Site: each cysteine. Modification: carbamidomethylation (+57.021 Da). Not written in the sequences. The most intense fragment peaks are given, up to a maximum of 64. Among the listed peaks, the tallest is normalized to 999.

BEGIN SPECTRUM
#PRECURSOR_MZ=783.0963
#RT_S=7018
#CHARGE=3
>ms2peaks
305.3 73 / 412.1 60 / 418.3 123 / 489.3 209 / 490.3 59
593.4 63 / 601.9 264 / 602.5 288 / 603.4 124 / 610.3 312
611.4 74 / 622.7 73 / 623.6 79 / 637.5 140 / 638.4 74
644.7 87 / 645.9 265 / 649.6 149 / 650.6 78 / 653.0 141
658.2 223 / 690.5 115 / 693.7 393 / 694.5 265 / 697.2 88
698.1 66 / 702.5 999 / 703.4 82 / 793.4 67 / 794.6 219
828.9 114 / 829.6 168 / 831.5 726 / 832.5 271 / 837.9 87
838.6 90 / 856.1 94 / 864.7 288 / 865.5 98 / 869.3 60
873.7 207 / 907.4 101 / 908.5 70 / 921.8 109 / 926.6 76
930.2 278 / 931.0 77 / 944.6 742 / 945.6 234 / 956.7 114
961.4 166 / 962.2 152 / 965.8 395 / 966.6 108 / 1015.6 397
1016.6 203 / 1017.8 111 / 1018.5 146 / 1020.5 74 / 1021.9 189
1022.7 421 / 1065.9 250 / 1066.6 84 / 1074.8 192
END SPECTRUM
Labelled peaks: 702.5 is b13 2+; 944.6 is y10; 831.5 is y9; 1015.6 is y11; 965.8 is b19 2+; 610.3 is b11 2+; 930.2 is b18 2+; 832.5 is y9 13C; 945.6 is y10 13C; 794.6 is b15 2+; 489.3 is y5; 873.7 is b17 2+; 1016.6 is y11 13C; 1074.8 is y21 2+; 961.4 is y19 2+; 1018.5 is y20 2+; 418.3 is y4; 828.9 is b16-H2O 2+; 837.9 is b16 2+; 926.6 is y10-H2O; 305.3 is y3; 593.4 is b6-H2O; 490.3 is y5 13C
Match: AQLIGQHNQDNLALASALALSAK
How sure: secure
Modifications: none; Calculated monoisotopic mass: 2346.2656 Da; Error: +0.6 ppm; Share of listed intensity explained: 52%; Cleavages seen: 13 of 22; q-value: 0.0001; Protein: MurD protein (murD, Q6MRM3); Species: Bdellovibrio bacteriovorus; Measured neutral mass: 2346.267 Da; Order not fixed by the main ion series: A1-Q2, G5-N11, S21-K23

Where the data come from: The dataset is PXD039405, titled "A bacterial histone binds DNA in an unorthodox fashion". Recorded for this sample: organism: Bdellovibrio bacteriovorus; material: cells; extract: sucrose gradient top fraction (soluble cytosolic proteins); method: LTQ Orbitrap Velos, CID, 120 min stepped gradient. For digestion, trypsin was used. Peptides were fragmented with CID. Fragment m/z values are accurate only to about 0.5.